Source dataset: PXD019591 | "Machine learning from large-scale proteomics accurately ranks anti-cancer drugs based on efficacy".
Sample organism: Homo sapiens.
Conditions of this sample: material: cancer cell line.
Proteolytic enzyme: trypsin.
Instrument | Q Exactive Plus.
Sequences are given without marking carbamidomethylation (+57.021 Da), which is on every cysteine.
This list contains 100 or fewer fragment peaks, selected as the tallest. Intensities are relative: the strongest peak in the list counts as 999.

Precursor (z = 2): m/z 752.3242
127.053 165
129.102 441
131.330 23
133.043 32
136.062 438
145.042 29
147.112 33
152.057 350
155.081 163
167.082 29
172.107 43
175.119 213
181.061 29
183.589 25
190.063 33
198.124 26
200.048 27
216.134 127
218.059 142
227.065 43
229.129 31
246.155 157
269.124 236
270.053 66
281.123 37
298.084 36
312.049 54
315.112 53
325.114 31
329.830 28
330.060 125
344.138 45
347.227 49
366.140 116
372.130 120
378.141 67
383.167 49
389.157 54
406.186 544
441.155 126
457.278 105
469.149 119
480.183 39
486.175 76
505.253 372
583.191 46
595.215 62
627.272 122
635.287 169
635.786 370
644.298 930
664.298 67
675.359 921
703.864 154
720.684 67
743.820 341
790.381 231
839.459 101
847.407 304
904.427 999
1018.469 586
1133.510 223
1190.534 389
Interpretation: CGPGNNGGDGLVCAR - 99%
Modifications: only the fixed ones; Error: -1.1 ppm; Matched intensity: 51%; Bonds covered: 12 of 14; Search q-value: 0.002; Organism: Homo sapiens; Neutral mass: 1502.634 Da; Peptide ends: one end was not made by the enzyme
Ions assigned: 133.043 -> a1; 155.081 -> internal GP; 175.119 -> y1; 190.063 -> a2; 200.048 -> b2-H2O; 218.059 -> b2; 229.129 -> y2-NH3; 246.155 -> y2; 269.124 -> internal PGN; 315.112 -> b3; 344.138 -> a4; 372.130 -> b4; 383.167 -> internal PGNN; 389.157 -> y3-NH3; 406.186 -> y3; 469.149 -> b5-NH3; 486.175 -> b5; 505.253 -> y4; 583.191 -> b6-NH3; 635.287 -> y13-NH3++; 675.359 -> y6; 790.381 -> y7; 847.407 -> y8; 904.427 -> y9; 1018.469 -> y10